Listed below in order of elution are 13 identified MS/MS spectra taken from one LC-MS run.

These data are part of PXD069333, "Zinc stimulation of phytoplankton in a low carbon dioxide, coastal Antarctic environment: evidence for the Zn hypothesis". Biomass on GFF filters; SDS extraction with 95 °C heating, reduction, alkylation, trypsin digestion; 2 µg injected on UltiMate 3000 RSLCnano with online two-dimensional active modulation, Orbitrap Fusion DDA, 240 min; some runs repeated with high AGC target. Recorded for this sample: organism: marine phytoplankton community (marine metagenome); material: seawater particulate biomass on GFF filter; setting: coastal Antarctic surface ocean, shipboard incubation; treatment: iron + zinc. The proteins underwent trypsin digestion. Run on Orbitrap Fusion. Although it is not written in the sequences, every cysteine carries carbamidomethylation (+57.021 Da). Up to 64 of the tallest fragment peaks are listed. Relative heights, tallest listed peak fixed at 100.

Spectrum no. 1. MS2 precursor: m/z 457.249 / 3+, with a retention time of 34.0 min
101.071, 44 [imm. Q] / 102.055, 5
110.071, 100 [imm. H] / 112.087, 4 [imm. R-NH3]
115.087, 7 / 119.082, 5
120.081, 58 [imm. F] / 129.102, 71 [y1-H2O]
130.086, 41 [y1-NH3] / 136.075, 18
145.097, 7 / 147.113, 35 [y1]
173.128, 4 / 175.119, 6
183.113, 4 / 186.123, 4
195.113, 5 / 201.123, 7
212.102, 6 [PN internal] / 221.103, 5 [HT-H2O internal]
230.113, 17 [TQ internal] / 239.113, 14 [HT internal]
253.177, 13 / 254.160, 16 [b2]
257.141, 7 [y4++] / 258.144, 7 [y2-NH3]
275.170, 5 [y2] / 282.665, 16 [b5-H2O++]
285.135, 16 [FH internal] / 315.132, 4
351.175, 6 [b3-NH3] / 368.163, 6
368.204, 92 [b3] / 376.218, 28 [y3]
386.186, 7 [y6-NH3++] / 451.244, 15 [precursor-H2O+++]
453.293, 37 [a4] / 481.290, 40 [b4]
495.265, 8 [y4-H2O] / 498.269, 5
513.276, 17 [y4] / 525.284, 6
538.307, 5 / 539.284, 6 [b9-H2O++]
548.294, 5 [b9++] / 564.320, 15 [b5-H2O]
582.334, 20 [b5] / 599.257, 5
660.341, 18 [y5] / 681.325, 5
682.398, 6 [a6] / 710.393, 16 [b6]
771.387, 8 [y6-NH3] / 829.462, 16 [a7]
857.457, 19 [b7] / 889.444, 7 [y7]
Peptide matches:
#1 RPNITQFHTQK, probability 99%
Modifications: none

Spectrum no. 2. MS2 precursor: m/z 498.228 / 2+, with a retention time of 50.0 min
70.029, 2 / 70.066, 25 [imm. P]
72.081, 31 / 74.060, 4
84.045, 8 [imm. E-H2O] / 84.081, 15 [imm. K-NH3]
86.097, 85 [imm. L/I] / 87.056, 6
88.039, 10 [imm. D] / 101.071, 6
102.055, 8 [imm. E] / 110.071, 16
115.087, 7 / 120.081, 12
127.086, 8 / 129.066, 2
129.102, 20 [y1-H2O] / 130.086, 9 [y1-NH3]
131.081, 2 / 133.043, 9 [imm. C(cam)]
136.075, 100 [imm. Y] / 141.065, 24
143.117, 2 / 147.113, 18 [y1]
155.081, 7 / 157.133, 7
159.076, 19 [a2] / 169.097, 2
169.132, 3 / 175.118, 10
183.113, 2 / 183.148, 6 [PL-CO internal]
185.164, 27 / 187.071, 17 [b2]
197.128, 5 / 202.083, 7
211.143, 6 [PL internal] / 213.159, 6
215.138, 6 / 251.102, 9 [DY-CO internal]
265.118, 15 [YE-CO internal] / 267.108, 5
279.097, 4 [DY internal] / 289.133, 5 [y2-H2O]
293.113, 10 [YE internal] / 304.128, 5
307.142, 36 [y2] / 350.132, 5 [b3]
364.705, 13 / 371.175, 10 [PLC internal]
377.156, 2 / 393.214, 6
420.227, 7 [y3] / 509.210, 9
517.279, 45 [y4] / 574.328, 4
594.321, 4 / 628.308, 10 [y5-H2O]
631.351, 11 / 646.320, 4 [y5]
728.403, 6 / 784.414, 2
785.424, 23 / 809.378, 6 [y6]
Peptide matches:
#1 ADYEPLCK, probability 99%
Modifications: only the fixed ones

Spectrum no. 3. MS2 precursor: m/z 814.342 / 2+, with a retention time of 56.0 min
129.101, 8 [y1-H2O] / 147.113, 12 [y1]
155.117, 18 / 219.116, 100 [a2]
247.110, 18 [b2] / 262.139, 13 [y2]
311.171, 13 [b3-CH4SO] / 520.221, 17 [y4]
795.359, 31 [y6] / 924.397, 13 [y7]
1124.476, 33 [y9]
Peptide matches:
#1 M[Oxidation]VQEAEEFQEEDK, probability 99%
Modifications: oxidation on M1

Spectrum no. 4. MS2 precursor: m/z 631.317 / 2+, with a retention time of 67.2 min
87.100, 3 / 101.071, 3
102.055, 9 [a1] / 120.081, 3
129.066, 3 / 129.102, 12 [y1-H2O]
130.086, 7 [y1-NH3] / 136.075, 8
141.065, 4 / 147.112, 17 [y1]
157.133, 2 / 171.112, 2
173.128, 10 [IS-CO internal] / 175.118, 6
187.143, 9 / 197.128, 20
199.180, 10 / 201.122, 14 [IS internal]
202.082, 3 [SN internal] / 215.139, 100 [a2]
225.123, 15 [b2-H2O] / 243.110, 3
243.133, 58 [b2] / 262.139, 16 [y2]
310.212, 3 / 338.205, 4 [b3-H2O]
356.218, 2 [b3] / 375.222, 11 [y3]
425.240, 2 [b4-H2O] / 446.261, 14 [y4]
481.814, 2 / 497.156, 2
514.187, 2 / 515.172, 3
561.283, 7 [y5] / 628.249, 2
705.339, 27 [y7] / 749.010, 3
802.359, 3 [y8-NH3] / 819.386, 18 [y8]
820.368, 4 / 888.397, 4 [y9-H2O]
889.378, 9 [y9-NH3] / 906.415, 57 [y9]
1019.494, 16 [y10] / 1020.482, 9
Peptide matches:
#1 ELISNGSDALDK, probability 99%
Modifications: none

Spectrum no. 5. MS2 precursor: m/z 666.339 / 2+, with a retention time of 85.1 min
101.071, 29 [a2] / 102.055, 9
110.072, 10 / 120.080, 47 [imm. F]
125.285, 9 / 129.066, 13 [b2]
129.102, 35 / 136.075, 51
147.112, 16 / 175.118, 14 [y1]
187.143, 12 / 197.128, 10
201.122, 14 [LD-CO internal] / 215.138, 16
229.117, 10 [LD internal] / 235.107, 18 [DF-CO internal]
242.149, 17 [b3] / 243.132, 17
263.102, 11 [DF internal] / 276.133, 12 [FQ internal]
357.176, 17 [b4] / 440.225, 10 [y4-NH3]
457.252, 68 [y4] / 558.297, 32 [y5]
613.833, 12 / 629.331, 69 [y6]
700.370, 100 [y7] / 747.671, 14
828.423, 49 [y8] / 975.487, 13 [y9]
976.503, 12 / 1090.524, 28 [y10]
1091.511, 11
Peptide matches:
#1 GALDFQAATPQGR, probability 99%
Modifications: none

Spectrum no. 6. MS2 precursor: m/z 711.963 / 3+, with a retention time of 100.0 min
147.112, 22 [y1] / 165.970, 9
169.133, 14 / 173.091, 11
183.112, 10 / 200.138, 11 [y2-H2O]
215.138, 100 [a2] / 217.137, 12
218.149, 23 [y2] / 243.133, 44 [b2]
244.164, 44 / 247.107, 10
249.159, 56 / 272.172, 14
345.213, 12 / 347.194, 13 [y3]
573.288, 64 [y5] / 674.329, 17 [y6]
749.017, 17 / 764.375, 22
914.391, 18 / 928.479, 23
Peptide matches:
#1 IEDDCDRDFFM[Oxidation]TPEEAK, probability 90%
Modifications: oxidation on M11

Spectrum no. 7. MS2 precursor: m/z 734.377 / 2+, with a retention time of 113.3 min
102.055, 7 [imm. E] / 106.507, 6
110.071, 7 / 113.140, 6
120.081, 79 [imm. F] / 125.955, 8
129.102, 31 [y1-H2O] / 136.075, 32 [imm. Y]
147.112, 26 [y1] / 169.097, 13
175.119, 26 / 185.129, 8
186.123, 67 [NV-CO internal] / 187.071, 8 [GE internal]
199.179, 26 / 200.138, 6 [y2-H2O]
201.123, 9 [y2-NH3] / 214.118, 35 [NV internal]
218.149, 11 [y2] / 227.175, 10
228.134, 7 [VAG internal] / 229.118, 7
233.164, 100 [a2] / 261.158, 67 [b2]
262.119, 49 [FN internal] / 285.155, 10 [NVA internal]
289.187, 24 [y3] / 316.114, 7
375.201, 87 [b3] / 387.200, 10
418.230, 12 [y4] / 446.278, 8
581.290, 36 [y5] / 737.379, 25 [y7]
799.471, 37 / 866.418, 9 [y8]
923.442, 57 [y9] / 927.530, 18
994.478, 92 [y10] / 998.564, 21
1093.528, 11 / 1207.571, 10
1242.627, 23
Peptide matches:
#1 LFNVAGEGVYEAAK, probability 99%
Modifications: none

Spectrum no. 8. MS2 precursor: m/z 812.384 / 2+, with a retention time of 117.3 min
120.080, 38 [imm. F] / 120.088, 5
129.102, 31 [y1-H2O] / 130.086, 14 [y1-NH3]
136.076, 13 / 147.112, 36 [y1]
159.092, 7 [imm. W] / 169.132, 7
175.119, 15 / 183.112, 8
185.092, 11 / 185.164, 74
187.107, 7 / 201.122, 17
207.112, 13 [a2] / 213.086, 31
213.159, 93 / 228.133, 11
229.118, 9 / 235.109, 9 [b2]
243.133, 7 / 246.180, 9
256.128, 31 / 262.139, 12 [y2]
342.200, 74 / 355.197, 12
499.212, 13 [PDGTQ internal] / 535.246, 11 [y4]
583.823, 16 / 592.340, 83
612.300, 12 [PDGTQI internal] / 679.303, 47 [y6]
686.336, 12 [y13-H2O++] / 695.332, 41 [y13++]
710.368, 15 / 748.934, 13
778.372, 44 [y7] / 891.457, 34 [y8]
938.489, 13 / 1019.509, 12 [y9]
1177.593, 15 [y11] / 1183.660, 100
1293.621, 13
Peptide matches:
#1 FSPDGTQIVSGSWDK, probability 99%
Modifications: none

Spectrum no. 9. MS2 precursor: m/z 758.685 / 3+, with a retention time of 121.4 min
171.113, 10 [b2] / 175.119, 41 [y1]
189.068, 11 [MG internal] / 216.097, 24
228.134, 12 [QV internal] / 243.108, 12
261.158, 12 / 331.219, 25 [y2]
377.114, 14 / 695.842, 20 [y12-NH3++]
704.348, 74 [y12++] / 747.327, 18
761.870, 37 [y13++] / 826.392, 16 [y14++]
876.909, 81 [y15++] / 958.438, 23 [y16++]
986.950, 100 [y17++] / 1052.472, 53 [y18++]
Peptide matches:
#1 GIMGYTEDQVVSTDFQGDRR, probability 90%
Modifications: none

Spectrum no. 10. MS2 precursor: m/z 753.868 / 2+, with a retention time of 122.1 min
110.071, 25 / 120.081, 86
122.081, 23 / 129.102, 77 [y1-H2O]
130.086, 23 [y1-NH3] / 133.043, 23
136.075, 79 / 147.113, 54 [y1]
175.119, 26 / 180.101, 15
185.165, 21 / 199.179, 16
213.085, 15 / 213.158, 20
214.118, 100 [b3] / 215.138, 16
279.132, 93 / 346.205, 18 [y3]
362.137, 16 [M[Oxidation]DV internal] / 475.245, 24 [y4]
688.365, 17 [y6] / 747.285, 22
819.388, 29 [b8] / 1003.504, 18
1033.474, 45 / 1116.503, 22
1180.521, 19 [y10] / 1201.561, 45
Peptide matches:
#1 GGVIM[Oxidation]DVMNVEQAK, probability 85%
#2 GGVIMDVM[Oxidation]NVEQAK, probability 5%
These differ only in where the modification sits.
Modifications: oxidation on M5

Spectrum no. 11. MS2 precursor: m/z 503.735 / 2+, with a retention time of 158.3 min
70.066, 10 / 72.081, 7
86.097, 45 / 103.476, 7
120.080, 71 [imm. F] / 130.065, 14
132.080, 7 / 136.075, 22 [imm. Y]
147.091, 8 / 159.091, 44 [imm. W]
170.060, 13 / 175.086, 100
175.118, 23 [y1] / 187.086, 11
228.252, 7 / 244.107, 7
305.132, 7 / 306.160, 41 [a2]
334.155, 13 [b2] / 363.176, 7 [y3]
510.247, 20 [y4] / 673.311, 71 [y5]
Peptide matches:
#1 FWYFMGR, probability 95%
Modifications: none

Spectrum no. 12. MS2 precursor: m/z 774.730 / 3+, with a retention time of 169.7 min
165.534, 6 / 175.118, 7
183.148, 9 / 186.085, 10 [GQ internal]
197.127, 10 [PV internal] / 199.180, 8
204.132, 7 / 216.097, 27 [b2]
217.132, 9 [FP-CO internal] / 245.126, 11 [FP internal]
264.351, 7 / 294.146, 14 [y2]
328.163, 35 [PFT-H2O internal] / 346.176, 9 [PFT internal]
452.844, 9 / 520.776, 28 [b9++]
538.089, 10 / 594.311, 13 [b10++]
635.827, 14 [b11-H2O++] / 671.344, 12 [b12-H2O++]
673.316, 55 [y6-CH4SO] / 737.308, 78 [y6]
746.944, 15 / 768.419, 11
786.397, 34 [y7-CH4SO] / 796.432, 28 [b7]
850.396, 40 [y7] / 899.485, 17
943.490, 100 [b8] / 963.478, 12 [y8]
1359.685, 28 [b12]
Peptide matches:
#1 TNVERPVFPFTAIIGQEEM[Oxidation]K, probability 90%
Modifications: oxidation on M19

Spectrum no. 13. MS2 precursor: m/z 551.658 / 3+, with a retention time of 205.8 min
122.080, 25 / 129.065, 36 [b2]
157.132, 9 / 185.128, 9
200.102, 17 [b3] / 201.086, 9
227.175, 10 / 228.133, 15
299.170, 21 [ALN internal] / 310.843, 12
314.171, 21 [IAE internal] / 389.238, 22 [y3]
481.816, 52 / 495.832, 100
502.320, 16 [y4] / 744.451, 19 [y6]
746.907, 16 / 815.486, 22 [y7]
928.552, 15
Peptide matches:
#1 GAALNAVQIAELLLEK, probability 90%
Modifications: none